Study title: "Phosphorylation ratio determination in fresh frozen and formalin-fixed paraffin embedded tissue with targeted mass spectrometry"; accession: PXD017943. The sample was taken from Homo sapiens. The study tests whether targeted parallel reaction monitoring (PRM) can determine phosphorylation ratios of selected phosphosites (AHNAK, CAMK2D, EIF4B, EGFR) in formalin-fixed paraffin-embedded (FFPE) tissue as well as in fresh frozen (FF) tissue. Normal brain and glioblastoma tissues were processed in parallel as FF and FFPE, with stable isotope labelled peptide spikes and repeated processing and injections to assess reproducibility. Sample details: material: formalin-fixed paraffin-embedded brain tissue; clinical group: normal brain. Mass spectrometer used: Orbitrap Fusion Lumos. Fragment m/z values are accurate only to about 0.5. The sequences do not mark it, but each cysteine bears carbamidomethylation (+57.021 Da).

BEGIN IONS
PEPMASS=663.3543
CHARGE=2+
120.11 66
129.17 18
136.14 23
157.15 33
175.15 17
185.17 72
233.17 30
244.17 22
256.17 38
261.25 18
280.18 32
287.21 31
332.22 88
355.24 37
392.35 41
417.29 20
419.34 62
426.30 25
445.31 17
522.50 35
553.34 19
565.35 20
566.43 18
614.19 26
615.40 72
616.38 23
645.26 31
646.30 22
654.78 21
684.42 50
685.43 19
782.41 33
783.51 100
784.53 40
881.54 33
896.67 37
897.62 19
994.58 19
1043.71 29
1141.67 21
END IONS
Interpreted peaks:
imm(F)	120.11
a2	157.15
y1	175.15
b2	185.17
b3	332.22
a4	417.29
y3	419.34
b4	445.31
y9-H3PO4^2	522.50
y5	615.40
y5 M+1	616.38
y6-H3PO4	684.42
y6-H3PO4 M+1	685.43
y6	782.41
y7-H3PO4	783.51
y7-H3PO4 M+1	784.53
y7	881.54
y8-H3PO4	896.67
y8-H3PO4 M+1	897.62
y8	994.58
y9-H3PO4	1043.71
y9	1141.67
Putative peptide: LAFLVS[+79.9663]PVPFR
Estimated probability: 99%
Chemical formula: C62H97N14O16P; Theoretical neutral mass: 1324.6945 Da; Precursor error: -0.3 ppm; Share of listed intensity explained: 66%; From protein: Sorbin and SH3 domain-containing protein 2 (SORBS2, O94875); Species: Homo sapiens; Order not shown by the fragments: L1-A2, P7-V8, P9-F10